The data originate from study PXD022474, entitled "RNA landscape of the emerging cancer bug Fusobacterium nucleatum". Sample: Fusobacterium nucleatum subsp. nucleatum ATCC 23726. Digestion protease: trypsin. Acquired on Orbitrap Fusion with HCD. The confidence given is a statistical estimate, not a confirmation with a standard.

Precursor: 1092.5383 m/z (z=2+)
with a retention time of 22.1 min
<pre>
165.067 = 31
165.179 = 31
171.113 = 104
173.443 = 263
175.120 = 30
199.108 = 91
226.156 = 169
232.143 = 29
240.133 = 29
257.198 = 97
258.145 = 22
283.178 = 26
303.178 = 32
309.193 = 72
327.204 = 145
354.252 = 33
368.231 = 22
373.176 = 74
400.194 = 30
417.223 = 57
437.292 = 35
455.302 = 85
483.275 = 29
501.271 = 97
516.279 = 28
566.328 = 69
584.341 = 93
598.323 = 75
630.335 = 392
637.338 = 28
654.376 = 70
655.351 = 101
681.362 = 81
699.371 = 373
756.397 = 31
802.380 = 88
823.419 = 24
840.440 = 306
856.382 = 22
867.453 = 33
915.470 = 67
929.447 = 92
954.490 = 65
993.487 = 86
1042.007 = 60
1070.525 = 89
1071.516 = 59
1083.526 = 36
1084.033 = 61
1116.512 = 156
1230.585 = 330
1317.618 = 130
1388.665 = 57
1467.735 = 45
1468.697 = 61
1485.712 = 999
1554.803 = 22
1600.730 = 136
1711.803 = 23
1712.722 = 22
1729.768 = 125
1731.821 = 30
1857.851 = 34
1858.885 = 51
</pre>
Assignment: TPKKEDPASPW(diox)LGDNVNAGR, probability 85%
Elemental formula: C93H146N28O33
Calculated monoisotopic mass: 2183.0607 Da
Explained intensity: 78%
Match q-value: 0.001
From protein: Major outer membrane protein (HMPREF0397_1003, D5RCR8)
Protein positions: 74-93
Taxon: Fusobacterium nucleatum
Residues the ladder does not order: P10-W11, G13-D14
Ions assigned:
1485.712	y14
630.335	y6
699.371	b6
1230.585	y11
226.156	internal PK
1116.512	y10-NH3
327.204	b3
1600.730	y15
1317.618	y12
1729.768	y16
171.113	a2
257.198	internal KK
501.271	internal KKED
584.341	b5
929.447	y17(2+)
199.108	b2
802.380	y8
993.487	y18(2+)
455.302	b4
681.362	b6-H2O
598.323	internal PKKED
309.193	b3-H2O
566.328	b5-H2O
915.470	y9
954.490	b9
1468.697	y14-NH3
1084.033	parent-NH3(2+)
1042.007	y19(2+)
417.223	y4
1388.665	y13
1083.526	parent-H2O(2+)
437.292	b4-H2O
1857.851	y17
354.252	internal PKK
867.453	b8
303.178	y3
400.194	y4-NH3
175.120	y1
240.133	internal KE-H2O
232.143	y2
516.279	y5
856.382	y16-H2O(2+)
1712.722	y16-NH3
258.145	internal KE